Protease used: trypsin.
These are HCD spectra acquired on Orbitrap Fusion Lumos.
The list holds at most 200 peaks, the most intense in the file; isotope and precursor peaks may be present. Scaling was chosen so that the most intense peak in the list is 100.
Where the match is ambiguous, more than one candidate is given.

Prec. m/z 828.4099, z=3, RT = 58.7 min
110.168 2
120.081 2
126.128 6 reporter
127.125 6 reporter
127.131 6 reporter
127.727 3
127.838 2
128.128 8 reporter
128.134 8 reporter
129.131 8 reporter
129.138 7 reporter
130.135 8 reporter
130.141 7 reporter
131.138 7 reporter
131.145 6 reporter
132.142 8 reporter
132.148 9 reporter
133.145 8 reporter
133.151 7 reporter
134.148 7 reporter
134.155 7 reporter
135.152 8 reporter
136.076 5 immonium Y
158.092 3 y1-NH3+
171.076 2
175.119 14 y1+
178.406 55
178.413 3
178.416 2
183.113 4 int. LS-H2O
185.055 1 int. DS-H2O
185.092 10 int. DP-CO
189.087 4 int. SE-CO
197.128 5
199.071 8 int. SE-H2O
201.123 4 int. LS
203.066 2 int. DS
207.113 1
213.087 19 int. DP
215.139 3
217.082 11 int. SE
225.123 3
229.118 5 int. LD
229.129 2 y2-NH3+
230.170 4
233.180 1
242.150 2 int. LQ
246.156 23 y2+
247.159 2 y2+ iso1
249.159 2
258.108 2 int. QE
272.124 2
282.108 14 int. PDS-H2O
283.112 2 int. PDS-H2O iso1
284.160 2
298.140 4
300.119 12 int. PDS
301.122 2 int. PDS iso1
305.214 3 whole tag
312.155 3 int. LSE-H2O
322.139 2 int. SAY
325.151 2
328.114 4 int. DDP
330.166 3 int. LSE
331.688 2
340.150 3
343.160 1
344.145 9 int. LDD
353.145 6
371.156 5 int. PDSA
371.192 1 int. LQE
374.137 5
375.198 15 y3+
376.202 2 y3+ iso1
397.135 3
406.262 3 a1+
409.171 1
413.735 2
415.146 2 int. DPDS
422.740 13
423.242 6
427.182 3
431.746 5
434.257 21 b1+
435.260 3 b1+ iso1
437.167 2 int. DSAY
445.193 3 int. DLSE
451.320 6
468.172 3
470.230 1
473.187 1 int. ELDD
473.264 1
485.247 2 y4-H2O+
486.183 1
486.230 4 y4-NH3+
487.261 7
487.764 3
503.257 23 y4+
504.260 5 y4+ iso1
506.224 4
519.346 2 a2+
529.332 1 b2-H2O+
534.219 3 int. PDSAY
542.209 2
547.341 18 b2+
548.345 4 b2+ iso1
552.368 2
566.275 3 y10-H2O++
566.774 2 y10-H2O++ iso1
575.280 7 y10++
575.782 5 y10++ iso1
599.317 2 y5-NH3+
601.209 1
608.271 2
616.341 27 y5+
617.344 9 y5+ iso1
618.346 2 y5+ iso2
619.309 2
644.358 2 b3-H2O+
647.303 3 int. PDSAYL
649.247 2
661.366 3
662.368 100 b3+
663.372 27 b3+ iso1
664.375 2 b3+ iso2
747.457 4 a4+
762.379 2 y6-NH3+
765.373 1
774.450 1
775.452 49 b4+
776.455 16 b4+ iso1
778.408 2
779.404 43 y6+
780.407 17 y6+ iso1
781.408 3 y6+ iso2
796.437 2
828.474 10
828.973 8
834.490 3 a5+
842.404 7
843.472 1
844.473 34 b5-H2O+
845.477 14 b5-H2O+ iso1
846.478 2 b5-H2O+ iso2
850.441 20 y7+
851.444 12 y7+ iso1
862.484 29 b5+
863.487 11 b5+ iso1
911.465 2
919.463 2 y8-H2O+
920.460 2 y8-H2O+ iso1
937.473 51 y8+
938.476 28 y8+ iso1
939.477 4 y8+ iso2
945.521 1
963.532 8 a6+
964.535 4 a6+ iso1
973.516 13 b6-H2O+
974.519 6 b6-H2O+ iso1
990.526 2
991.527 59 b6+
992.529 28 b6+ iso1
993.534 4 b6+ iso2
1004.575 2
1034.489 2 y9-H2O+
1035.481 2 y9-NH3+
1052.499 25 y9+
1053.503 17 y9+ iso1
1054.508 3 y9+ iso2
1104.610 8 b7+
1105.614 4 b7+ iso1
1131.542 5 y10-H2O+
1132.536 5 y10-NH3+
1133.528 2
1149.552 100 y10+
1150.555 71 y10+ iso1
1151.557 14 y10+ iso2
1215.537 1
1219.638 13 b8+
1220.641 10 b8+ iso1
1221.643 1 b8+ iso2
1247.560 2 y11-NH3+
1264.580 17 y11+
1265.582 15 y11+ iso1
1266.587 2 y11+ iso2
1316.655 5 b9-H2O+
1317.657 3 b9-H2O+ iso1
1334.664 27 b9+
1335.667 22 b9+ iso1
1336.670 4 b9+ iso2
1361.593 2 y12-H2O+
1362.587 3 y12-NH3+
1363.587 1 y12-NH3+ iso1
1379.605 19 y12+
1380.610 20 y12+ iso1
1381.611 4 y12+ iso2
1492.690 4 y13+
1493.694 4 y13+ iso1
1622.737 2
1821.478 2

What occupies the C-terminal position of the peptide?
Arginine, symbol R.

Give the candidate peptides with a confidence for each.
[TMTpro]-ELDLSELDDPDSAYLQEAR (confidence 99%)